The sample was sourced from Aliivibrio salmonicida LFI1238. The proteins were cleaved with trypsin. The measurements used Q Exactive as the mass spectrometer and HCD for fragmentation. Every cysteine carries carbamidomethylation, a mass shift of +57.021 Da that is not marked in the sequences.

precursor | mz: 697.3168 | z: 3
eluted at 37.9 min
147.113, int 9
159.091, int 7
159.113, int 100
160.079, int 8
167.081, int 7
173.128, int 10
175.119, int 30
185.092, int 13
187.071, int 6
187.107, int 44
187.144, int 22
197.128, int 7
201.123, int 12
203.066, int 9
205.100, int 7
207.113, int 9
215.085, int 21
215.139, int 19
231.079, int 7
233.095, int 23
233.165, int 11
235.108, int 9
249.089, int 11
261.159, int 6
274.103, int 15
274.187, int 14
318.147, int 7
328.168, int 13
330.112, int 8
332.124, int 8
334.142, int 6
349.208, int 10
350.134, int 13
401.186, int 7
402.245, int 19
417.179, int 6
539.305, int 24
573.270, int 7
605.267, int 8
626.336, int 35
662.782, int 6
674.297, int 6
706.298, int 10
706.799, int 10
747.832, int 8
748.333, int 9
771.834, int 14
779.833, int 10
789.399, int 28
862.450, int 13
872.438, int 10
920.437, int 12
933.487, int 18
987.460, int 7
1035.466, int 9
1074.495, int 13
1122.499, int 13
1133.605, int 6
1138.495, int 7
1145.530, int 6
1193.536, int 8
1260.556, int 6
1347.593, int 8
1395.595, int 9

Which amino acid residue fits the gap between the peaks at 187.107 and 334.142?
It works out to 147.035, which fits methionine (M) with oxidation (residue mass 147.035).

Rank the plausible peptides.
SVM(ox)TLFSDASDMYSHQVR
Estimated confidence: fairly high
Next best: none

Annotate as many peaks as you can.
a2	159.113
b2	187.107
y5	626.336
y1	175.119
y6	789.399
y4	539.305
int(TL-CO)	187.144
int(TL)	215.139
y3	402.245
int(SDA)	274.103
y2	274.187
y13++	771.834
int(FSD)	350.134
y9	1122.499
y7	920.437
int(M(ox)T)	249.089
int(LF-CO)	233.165
y8	1035.466
int(FS)	235.108
int(FS-CO)	207.113
y12	1395.595
int(SD)	203.066
y10	1193.536
int(FSD-H2O)	332.124
int(M(ox)T-H2O)	231.079
int(TL-H2O)	197.128
b3	334.142
b4-H2O	417.179
int(LF)	261.159
int(DA)	187.071

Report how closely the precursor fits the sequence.
From the calculated m/z, 697.3154, an error of +2.0 ppm follows.

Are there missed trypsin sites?
No missed cleavages.

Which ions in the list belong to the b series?
b2 and b3.